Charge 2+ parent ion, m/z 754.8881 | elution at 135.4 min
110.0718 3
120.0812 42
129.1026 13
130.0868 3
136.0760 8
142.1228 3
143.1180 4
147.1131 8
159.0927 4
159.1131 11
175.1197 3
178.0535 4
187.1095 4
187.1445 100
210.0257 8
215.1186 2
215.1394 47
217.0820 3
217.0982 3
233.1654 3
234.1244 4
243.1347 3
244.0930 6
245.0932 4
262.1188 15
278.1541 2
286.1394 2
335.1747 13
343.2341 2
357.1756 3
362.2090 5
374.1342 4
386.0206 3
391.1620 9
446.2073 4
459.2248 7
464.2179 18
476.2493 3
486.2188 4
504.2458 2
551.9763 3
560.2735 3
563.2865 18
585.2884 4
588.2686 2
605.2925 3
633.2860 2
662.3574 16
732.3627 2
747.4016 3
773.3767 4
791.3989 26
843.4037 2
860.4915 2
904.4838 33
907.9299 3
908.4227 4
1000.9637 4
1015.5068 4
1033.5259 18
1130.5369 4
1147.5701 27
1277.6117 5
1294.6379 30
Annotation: 147.1131 y(1), 278.1541 y(2), 335.1747 y(3), 464.2179 y(4), 563.2865 y(5), 662.3574 y(6), 791.3989 y(7), 904.4838 y(8), 1033.5259 y(9), 1147.5701 y(10), 1294.6379 y(11), 215.1394 b(2), 362.2090 b(3), 476.2493 b(4), 605.2925 b(5), 129.1026 y(1)-H2O, 130.0868 y(1)-NH3, 446.2073 y(4)-H2O, 1015.5068 y(9)-H2O, 1130.5369 y(10)-NH3, 1277.6117 y(11)-NH3, 459.2248 b(4)-NH3, 588.2686 b(5)-NH3, 187.1445 a(2), 234.1244 int(FN-CO), 243.1347 int(EL), 244.0930 int(NE), 262.1188 int(FN), 286.1394 int(VEG), 357.1756 int(NEL), 391.1620 int(FNE), 486.2188 int(NELE), 504.2458 int(LFNE), 120.0812 Imm-F
Peptide: TLFNELEVVEGMK
Conf.: 99%
Mods: none
Mass error: +1.6 ppm
Matched intensity: 81%
Backbone bonds with an ion: 11 of 12
Neutral mass: 1507.762 Da

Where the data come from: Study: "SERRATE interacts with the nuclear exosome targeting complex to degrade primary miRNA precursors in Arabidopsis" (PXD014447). The sample originates from Arabidopsis thaliana. The peptides result from digestion with trypsin. Mass spectrometer used: Q Exactive.